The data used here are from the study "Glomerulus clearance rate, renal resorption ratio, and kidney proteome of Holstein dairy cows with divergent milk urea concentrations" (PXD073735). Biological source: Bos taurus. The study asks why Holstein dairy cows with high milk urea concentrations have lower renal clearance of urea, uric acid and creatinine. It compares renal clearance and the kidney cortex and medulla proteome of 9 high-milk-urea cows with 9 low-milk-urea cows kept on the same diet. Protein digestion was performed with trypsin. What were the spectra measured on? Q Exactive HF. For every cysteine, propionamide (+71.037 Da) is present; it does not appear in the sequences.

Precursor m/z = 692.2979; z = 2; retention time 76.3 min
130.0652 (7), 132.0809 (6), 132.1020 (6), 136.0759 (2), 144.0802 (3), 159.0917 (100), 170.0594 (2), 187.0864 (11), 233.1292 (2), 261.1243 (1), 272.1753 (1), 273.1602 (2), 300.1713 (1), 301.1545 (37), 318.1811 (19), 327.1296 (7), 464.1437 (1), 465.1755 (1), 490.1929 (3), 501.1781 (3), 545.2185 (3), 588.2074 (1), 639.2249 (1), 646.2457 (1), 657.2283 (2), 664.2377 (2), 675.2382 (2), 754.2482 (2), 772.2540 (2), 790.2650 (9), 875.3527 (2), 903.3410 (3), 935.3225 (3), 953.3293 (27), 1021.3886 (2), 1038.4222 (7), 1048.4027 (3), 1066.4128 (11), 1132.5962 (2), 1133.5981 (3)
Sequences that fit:
* YPGGDCSSDIWL, probability 0.99
Monoisotopic mass: 1382.5813 Da; Precursor mass error: -0.0 ppm; Matched intensity: 66%; Bonds covered: 6 of 11; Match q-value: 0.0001; Taxon: Bos taurus; Neutral mass: 1382.581 Da
What each peak is: 132.1020 -> y1; 136.0759 -> imm. Y; 159.0917 -> imm. W; 233.1292 -> a2; 261.1243 -> b2; 300.1713 -> y2-H2O; 318.1811 -> y2; 327.1296 -> PGGD internal; 464.1437 -> DCSS internal; 490.1929 -> b5; 501.1781 -> PGGDC internal; 588.2074 -> PGGDCS internal; 664.2377 -> b6; 935.3225 -> b9-H2O; 953.3293 -> b9; 1038.4222 -> a10; 1048.4027 -> b10-H2O; 1066.4128 -> b10